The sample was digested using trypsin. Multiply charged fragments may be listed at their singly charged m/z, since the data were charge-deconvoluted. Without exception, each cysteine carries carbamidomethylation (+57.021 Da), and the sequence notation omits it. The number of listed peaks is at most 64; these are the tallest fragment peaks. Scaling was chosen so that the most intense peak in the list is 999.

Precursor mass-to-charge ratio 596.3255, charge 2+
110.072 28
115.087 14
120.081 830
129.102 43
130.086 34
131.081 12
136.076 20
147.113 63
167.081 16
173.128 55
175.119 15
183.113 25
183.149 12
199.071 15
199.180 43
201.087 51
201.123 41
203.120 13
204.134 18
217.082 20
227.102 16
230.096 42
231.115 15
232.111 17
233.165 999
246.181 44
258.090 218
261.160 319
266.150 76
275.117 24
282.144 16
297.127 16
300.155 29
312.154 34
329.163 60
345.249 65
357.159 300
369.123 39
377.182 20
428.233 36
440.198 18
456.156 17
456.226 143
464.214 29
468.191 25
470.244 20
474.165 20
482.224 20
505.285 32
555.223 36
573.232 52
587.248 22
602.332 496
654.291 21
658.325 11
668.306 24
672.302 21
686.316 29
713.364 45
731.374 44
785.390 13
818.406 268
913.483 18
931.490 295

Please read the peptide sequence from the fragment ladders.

The precursor ion at m/z 596.3255 carries charge 2+, so its neutral mass is 1190.636 Da.

y series (read from the C-terminus; start 19.018, water plus a proton):
y1 147.113: +128.095 = K
y2 246.181: +99.068 = V
y3 345.249: +99.068 = V
y4 505.285: +160.036 = C(+57.02)
y5 602.332: +97.047 = P
y6 731.374: +129.042 = E
y7 818.406: +87.032 = S
y8 931.490: +113.084 = L/I
Between the last y ion and the whole peptide (MH+): 260.15 = a gap that could be F + L/I

Putting the steps together: <gap 260.15>LSEPCVVK. This is not a full sequence. L is written for L/I.

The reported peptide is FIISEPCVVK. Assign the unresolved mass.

260.15: FI, 260.152 by calculation
Its calculated mass is 1190.637 Da, and the precursor gives 1190.636.

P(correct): 99%
Peak identities: y1 at 147.113, y2 at 246.181, y3 at 345.249, y4 at 505.285, y5 at 602.332, y6 at 731.374, y7 at 818.406, y8 at 931.490, b2 at 261.160, y1-H2O at 129.102, y1-NH3 at 130.086, y6-H2O at 713.364, y8-H2O at 913.483, a2 at 233.165, int. IS-CO at 173.128, int. IS-H2O at 183.113, int. SE-H2O at 199.071, int. IS at 201.123, int. SE at 217.082, int. EP at 227.102, int. PC-CO at 230.096, int. PC at 258.090, int. PCV at 357.159, int. PCVV at 456.226, int. SEPC at 474.165, Imm-F at 120.081